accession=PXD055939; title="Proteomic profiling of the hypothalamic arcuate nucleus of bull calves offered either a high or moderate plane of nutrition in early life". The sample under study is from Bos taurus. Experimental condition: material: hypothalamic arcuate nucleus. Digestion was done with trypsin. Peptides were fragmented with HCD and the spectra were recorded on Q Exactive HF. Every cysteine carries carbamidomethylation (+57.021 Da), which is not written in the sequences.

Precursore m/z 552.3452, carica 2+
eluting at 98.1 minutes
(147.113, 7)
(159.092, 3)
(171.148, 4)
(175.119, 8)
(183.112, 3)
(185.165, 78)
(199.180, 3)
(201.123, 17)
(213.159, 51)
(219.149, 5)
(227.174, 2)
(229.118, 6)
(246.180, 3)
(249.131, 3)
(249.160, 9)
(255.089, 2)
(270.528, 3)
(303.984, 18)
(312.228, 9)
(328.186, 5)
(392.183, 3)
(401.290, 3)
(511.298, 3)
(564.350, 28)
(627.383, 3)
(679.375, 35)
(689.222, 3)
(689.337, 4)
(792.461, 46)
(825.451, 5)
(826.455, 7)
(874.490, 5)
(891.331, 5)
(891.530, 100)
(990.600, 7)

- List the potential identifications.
  LVVLDYIIR - very strong

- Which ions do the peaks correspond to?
  y1 175.119
a2 185.165
int(II-CO) 199.180
int(LD-CO) 201.123
b2 213.159
int(II) 227.174
int(LD) 229.118
b3 312.228
int(VLD) 328.186
int(LDY) 392.183
y3 401.290
y4 564.350
y5 679.375
y6 792.461
y7 891.530
y8 990.600

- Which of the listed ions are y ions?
  y1, y3, y4, y5, y6, y7 and y8.

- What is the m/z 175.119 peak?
  Ion y1 is the peak at m/z 175.119: the last residue (R), charge 1+.

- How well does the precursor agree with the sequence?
  Referenced to the computed m/z of 552.3448, the error is +0.7 ppm.